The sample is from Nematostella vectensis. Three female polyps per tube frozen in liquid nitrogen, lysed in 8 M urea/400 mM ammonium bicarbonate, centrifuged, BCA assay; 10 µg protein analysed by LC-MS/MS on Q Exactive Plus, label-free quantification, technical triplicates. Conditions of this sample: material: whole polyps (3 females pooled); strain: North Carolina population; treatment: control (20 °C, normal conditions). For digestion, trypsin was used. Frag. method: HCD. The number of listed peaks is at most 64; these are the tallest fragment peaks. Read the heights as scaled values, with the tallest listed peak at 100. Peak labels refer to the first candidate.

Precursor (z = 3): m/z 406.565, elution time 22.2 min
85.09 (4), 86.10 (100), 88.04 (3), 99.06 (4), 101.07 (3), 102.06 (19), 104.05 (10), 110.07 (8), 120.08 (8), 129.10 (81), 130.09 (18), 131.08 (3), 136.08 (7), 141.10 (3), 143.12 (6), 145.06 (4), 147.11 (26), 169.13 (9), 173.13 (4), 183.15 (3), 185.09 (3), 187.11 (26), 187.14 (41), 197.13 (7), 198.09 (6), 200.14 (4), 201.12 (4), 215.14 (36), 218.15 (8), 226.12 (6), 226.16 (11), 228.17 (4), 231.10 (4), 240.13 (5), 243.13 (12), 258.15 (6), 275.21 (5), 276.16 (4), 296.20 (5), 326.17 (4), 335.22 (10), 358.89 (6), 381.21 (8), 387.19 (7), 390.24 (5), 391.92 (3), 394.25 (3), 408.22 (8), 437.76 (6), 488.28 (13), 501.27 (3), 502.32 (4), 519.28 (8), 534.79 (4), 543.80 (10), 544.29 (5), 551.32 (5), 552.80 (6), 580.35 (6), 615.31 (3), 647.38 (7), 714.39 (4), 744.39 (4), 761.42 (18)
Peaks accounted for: imm(L/I) (86.10), imm(E) (102.06), y1-H2O (129.10), y1-NH3 (130.09), y1 (147.11), y4-NH3²⁺ (187.11), y2-H2O (200.14), y2-NH3 (201.12), a2 (215.14), y2 (218.15), int ET (231.10), int KE-H2O (240.13), b2 (243.13), int KE (258.15), b3-H2O (326.17), y7²⁺ (381.21), y4 (390.24), y8²⁺ (437.76), y9²⁺ (488.28), y5-H2O (501.27), y5 (519.28), y10-H2O²⁺ (543.80), y10-NH3²⁺ (544.29), y10²⁺ (552.80), y6 (647.38), y7-NH3 (744.39), y7 (761.42)
Ranking:
1. LETINKETAAK - 0.99
Mods: none; Chemical formula: C52H92N14O19; Monoisotopic mass: 1216.6663 Da; Explained intensity: 65%; Cleavages seen: 9 of 10